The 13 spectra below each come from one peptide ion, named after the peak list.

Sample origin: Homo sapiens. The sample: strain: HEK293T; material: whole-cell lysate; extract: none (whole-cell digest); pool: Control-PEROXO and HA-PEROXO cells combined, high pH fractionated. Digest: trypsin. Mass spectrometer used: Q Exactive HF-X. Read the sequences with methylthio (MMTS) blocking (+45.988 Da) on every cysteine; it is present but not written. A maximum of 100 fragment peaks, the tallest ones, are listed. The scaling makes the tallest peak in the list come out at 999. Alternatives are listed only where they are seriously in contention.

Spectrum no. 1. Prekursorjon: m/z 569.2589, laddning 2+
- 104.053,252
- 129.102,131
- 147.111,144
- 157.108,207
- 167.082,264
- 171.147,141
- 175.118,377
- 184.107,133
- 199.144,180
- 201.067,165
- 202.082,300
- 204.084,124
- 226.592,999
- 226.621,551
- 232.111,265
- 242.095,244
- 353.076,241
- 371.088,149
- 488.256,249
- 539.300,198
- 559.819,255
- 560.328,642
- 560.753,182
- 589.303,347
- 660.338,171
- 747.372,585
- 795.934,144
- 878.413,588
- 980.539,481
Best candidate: QMMSATAQNR
Posterior probability: 0.99
Elemental formula: C43H76N16O16S2
Precursor mass error: -3.0 ppm
Intensity explained: 38%
Order not fixed by the main ion series: Q1-M2, A7-N9
Marked peaks: 104.05 -> imm. M | 157.11 -> y1-H2O | 175.12 -> y1 | 232.11 -> a2 | 242.10 -> b2-H2O | 488.26 -> y4 | 589.30 -> y5 | 660.34 -> y6 | 747.37 -> y7 | 878.41 -> y8

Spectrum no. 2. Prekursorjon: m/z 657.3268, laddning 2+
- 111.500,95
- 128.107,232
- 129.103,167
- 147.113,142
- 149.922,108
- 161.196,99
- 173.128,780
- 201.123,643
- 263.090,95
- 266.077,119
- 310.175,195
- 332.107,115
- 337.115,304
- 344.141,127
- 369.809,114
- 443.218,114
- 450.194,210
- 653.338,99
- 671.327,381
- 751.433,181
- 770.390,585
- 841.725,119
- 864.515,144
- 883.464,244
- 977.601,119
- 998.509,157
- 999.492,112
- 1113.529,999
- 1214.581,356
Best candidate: VTDDLVCLVYK
Posterior probability: 0.99
Elemental formula: C58H96N12O18S2
Precursor mass error: -1.3 ppm
Intensity explained: 68%
Order not fixed by the main ion series: C7-V9
Marked peaks: 129.10 -> y1-H2O | 147.11 -> y1 | 173.13 -> a2 | 201.12 -> b2 | 263.09 -> internal-CL | 310.18 -> y2 | 332.11 -> internal-TDD | 671.33 -> y5 | 770.39 -> y6 | 883.46 -> y7 | 998.51 -> y8 | 1113.53 -> y9 | 1214.58 -> y10

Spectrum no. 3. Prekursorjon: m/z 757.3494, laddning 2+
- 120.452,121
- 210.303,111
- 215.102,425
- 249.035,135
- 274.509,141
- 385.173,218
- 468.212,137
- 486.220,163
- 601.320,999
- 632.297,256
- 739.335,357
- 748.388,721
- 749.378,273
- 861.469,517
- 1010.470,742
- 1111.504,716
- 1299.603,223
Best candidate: VDSTTCLFPVEEK
Posterior probability: 0.99
Elemental formula: C65H104N14O23S2
Precursor mass error: +0.2 ppm
Intensity explained: 76%
Order not fixed by the main ion series: V1-D2, S3-T4, P9-K13
Marked peaks: 215.10 -> b2 | 385.17 -> b4-H2O | 486.22 -> b5-H2O | 601.32 -> y5 | 748.39 -> y6 | 861.47 -> y7 | 1010.47 -> y8 | 1111.50 -> y9 | 1299.60 -> y11

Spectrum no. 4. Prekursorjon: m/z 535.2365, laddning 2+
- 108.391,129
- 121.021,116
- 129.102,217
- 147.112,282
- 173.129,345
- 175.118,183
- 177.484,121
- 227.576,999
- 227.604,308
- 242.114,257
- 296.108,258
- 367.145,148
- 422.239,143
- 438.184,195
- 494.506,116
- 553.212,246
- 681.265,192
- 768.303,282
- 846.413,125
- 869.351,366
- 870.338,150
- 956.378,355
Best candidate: LSTSQDAACK
Posterior probability: 0.99
Elemental formula: C41H72N12O17S2
Precursor mass error: +0.4 ppm
Intensity explained: 52%
Order not fixed by the main ion series: none
Marked peaks: 129.10 -> y1-H2O | 147.11 -> y1 | 173.13 -> a2 | 296.11 -> y2 | 367.15 -> y3 | 438.18 -> y4 | 553.21 -> y5 | 681.27 -> y6 | 768.30 -> y7 | 869.35 -> y8 | 956.38 -> y9

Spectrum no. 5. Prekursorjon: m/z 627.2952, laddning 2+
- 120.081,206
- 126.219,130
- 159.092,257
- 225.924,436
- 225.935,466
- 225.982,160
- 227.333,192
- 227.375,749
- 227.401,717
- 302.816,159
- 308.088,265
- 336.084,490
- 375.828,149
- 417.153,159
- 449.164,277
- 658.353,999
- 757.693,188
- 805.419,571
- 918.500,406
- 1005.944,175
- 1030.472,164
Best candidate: WCLFPTSTPR
Posterior probability: 0.90
Elemental formula: C57H84N14O14S2
Precursor mass error: +2.0 ppm
Intensity explained: 47%
Order not fixed by the main ion series: W1-C2, P5-R10
Marked peaks: 120.08 -> imm. F | 159.09 -> imm. W | 308.09 -> a2 | 336.08 -> b2 | 449.16 -> b3 | 658.35 -> y6 | 805.42 -> y7 | 918.50 -> y8

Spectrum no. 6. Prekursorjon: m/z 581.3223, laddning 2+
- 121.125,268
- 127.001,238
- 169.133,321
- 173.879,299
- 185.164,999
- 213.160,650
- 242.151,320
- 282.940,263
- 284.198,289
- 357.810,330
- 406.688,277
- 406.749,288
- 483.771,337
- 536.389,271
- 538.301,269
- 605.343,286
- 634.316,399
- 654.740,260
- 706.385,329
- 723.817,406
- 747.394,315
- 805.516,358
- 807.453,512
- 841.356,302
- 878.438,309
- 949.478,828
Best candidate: VLAMLVQEMK
Posterior probability: 0.90
Elemental formula: C51H92N12O14S2
Precursor mass error: +0.3 ppm
Intensity explained: 39%
Order not fixed by the main ion series: V1-L2, V6-K10
Marked peaks: 185.16 -> a2 | 213.16 -> b2 | 284.20 -> b3 | 634.32 -> y5 | 747.39 -> y6 | 878.44 -> y7 | 949.48 -> y8

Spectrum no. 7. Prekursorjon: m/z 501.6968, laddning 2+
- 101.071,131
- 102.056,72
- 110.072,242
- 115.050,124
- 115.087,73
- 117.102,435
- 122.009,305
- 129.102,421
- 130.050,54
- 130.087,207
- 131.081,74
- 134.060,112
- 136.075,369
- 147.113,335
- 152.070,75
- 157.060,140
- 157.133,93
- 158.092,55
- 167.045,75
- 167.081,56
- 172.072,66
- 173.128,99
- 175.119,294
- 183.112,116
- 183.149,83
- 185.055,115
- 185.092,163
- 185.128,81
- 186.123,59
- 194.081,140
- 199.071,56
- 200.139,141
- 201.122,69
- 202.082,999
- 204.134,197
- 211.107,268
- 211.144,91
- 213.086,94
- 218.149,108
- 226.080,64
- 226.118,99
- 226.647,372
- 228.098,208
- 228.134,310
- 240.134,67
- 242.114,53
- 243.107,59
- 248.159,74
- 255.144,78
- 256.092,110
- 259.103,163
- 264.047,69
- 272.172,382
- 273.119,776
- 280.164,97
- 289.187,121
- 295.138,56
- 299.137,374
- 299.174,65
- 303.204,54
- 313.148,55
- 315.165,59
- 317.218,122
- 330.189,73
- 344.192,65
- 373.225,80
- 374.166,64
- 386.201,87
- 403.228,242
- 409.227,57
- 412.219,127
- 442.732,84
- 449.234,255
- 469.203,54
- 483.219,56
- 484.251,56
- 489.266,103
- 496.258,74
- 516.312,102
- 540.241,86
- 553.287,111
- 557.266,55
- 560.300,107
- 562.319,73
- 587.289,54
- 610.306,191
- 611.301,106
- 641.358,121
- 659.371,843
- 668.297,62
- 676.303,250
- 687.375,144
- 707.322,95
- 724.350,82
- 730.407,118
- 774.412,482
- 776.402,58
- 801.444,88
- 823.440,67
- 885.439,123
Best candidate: [+42.0106]-SCNGGSHPR
Posterior probability: 0.90
Elemental formula: C37H59N15O14S2
Precursor mass error: -1.7 ppm
Intensity explained: 12%
Order not fixed by the main ion series: none
Marked peaks: 102.06 -> a1 | 110.07 -> imm. H | 130.05 -> b1 | 158.09 -> y1-NH3 | 175.12 -> y1 | 255.14 -> y2-NH3 | 272.17 -> y2 | 409.23 -> y3 | 496.26 -> y4 | 553.29 -> y5 | 610.31 -> y6 | 707.32 -> y7-NH3 | 724.35 -> y7

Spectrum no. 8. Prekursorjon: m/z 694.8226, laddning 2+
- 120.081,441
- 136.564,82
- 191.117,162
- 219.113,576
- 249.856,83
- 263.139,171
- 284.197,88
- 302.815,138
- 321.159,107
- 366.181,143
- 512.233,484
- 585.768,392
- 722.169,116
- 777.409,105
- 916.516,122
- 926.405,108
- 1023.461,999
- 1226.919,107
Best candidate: AFFPCFDTPAVK
Posterior probability: 0.90
Elemental formula: C66H93N13O16S2
Precursor mass error: +0.1 ppm
Intensity explained: 77%
Order not fixed by the main ion series: A1-F2, F6-K12
Marked peaks: 120.08 -> imm. F | 191.12 -> a2 | 219.11 -> b2 | 366.18 -> b3 | 512.23 -> y9²⁺ | 585.77 -> y10²⁺ | 777.41 -> y7 | 926.41 -> y8 | 1023.46 -> y9

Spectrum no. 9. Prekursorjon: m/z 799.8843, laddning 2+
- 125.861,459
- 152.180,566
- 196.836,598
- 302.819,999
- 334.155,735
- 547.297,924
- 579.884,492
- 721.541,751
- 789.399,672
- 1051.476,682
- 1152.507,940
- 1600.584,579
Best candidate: WFLTCINQPQFR
Posterior probability: 0.90
Elemental formula: C74H107N19O17S2
Precursor mass error: +0.4 ppm
Intensity explained: 36%
Order not fixed by the main ion series: W1-F2, L3-T4, C5-I6, N7-Q8, P9-R12
Marked peaks: 334.16 -> b2 | 547.30 -> y4 | 789.40 -> y6 | 1051.48 -> y8

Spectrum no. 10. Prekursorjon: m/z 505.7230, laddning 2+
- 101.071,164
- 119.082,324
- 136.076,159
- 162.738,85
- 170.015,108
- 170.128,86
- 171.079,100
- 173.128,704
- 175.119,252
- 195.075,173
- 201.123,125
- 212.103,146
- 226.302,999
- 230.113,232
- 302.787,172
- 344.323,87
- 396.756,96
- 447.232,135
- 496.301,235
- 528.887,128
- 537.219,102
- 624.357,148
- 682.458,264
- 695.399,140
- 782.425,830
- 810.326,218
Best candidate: SIGTDNVCR
Posterior probability: 0.90
Elemental formula: C38H67N13O15S2
Precursor mass error: -0.6 ppm
Intensity explained: 23%
Order not fixed by the main ion series: S1-I2, G3-D5, N6-C8
Marked peaks: 173.13 -> a2 | 175.12 -> y1 | 201.12 -> b2 | 537.22 -> y4 | 810.33 -> y7

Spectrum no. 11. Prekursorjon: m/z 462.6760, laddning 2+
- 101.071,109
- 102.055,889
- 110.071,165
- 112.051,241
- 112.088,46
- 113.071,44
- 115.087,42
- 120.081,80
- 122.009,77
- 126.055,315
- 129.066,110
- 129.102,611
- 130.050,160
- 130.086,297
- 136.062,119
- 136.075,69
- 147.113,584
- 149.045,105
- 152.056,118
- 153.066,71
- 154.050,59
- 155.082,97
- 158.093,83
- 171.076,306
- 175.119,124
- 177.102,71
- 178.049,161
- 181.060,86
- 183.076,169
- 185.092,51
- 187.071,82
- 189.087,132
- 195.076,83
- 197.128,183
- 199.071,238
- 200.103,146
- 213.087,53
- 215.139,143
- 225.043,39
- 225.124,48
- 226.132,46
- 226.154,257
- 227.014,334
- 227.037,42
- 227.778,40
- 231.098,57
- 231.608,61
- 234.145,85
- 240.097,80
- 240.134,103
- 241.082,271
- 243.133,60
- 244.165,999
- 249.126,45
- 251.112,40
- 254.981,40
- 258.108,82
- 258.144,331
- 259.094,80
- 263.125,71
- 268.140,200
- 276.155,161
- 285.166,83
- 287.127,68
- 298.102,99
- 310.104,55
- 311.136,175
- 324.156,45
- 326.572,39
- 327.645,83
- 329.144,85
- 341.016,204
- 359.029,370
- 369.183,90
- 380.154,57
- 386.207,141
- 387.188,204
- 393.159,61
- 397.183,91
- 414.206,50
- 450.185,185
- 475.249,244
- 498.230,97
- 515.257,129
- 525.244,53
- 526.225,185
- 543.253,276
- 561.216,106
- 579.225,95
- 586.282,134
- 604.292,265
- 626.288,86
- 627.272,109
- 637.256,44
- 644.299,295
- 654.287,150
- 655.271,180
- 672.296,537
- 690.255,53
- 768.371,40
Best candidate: ESEEGCPK
Posterior probability: 0.99
Elemental formula: C35H57N9O16S2
Precursor mass error: +1.1 ppm
Intensity explained: 29%
Order not fixed by the main ion series: E1-E3
Marked peaks: 102.06 -> a1 | 129.10 -> y1-H2O | 130.09 -> y1-NH3 | 147.11 -> y1 | 189.09 -> a2 | 199.07 -> b2-H2O | 226.15 -> y2-H2O | 244.17 -> y2 | 393.16 -> y3 | 450.19 -> y4 | 561.22 -> y5-H2O | 579.23 -> y5 | 690.26 -> y6-H2O

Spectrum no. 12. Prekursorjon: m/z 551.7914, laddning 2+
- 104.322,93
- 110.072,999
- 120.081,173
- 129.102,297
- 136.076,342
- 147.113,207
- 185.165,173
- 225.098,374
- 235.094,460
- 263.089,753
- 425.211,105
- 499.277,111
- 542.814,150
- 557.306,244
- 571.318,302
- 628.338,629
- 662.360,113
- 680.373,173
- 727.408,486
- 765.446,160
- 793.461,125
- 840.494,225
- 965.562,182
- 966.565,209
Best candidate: ICIVGPNGVGK
Posterior probability: 0.99
Elemental formula: C47H83N13O13S2
Precursor mass error: +0.7 ppm
Intensity explained: 49%
Order not fixed by the main ion series: I1-C2, P6-G10
Marked peaks: 129.10 -> y1-H2O | 147.11 -> y1 | 235.09 -> a2 | 263.09 -> b2 | 425.21 -> internal-PNGVG | 571.32 -> y6 | 628.34 -> y7 | 727.41 -> y8 | 840.49 -> y9

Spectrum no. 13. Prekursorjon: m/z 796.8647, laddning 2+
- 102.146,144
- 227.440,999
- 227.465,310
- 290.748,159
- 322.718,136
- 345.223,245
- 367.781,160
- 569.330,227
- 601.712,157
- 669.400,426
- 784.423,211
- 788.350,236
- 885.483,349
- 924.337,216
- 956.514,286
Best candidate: CLMDQATDPNILGR
Posterior probability: 0.90
Elemental formula: C64H109N19O22S3
Precursor mass error: -0.5 ppm
Intensity explained: 46%
Order not fixed by the main ion series: C1-Q5, P9-I11, L12-R14
Marked peaks: 345.22 -> y3 | 669.40 -> y6 | 784.42 -> y7 | 788.35 -> parent-NH3²⁺ | 885.48 -> y8 | 924.34 -> b8 | 956.51 -> y9